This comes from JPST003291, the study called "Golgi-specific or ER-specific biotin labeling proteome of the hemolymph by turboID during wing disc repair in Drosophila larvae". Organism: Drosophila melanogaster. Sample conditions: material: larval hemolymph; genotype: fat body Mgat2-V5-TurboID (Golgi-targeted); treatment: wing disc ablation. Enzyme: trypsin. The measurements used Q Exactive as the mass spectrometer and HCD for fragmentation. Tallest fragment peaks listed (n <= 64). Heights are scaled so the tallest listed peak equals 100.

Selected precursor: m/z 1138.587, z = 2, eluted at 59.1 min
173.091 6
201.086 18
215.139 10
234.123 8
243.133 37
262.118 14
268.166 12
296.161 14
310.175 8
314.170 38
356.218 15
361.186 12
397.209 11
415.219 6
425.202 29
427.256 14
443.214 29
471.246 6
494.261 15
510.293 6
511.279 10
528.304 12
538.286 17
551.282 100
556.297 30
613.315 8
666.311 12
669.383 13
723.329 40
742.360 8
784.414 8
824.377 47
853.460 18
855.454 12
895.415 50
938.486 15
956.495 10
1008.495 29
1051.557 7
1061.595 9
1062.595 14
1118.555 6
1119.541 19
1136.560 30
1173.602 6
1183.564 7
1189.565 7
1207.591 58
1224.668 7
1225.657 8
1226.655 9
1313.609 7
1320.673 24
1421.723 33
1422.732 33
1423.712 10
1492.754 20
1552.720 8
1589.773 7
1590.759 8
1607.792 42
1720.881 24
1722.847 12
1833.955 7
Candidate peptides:
  EALELLDATLAQLATGDGPSYK - 99%
Modified residues: none
Share of listed intensity explained: 83%
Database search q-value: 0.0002
Protein match: Cystatin-like protein (Cys, P23779)
Protein positions: 41-62
Protein's organism: Drosophila melanogaster
Residues the ladder does not order: E1-A2, Y21-K22
Peak labels:
| m/z | ion |
|---|---|
| 310.175 | y2 |
| 397.209 | y3 |
| 494.261 | y4 |
| 551.282 | y5 |
| 666.311 | y6 |
| 723.329 | y7 |
| 824.377 | y8 |
| 895.415 | y9 |
| 1008.495 | y10 |
| 1136.560 | y11 |
| 1207.591 | y12 |
| 1320.673 | y13 |
| 1421.723 | y14 |
| 1492.754 | y15 |
| 1607.792 | y16 |
| 1720.881 | y17 |
| 1833.955 | y18 |
| 201.086 | b2 |
| 314.170 | b3 |
| 443.214 | b4 |
| 556.297 | b5 |
| 669.383 | b6 |
| 784.414 | b7 |
| 855.454 | b8 |
| 956.495 | b9 |
| 1118.555 | y11-H2O |
| 1119.541 | y11-NH3 |
| 1589.773 | y16-H2O |
| 1590.759 | y16-NH3 |
| 296.161 | b3-H2O |
| 425.202 | b4-H2O |
| 538.286 | b5-H2O |
| 938.486 | b9-H2O |
| 1051.557 | b10-H2O |
| 173.091 | a2 |
| 415.219 | a4 |
| 528.304 | a5 |
| 215.139 | internal TL |
| 243.133 | internal LE |
| 356.218 | internal LEL |
| 427.256 | internal ALEL |
| 471.246 | internal ELLD |
| 1422.732 | y14 13C |